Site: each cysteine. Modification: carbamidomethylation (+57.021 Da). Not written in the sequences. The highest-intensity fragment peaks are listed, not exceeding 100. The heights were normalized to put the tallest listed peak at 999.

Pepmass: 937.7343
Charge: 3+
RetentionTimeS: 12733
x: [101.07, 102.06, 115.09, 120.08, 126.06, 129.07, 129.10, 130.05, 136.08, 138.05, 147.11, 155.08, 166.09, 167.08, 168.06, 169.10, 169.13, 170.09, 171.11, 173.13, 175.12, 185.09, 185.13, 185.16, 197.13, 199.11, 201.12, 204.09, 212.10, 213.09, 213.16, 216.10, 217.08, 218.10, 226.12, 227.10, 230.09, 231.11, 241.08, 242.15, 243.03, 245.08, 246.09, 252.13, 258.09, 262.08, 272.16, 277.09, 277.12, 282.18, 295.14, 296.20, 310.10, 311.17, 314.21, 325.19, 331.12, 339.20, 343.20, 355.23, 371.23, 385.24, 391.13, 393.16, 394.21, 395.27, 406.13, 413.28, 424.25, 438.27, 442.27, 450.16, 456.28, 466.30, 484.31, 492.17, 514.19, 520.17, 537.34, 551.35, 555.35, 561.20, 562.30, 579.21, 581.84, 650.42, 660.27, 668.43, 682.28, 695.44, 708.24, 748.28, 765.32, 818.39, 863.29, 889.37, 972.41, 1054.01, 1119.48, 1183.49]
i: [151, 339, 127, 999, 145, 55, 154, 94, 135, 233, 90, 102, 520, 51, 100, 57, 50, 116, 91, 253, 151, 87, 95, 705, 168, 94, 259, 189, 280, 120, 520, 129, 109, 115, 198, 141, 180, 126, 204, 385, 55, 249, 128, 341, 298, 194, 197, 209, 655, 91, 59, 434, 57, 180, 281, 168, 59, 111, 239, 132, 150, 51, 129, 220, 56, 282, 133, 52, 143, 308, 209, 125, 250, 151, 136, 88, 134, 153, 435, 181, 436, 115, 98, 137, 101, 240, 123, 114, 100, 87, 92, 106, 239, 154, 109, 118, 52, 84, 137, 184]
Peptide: IVTVAAISQDS(ph)NPAT(ph)PNVSTNM(ox)EEF, 55%; IVTVAAISQDSNPAT(ph)PNVS(ph)TNM(ox)EEF, 10%; IVTVAAIS(ph)QDSNPAT(ph)PNVSTNM(ox)EEF, 5%; IVTVAAIS(ph)QDS(ph)NPATPNVSTNM(ox)EEF, 5%
Precursor neutral mass: 2810.181 Da
Peak identities (first sequence): immonium Q at 101.07, immonium E at 102.06, immonium F at 120.08, y1 at 166.09, a2 at 185.16, b2 at 213.16, VAA internal at 242.15, TVA internal at 272.16, y2-H2O at 277.12, b3-H2O at 296.20, PNV internal at 311.17, b3 at 314.21, SQD internal at 331.12, TVAA internal at 343.20, VAAI internal at 355.23, VTVA internal at 371.23, NM(ox)E internal at 391.13, b4-H2O at 395.27, M(ox)EE internal at 406.13, b4 at 413.28, STNM(ox) internal at 450.16, b5-H2O at 466.30, b5 at 484.31, TNM(ox)E internal at 492.17, NM(ox)EE internal at 520.17, b6-H2O at 537.34, b6 at 555.35, b7-H2O at 650.42, b7 at 668.43, y10 at 1183.49

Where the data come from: The sample material stems from Homo sapiens. Digestion protease: trypsin. Spectra from Q Exactive Plus, fragmentation method HCD.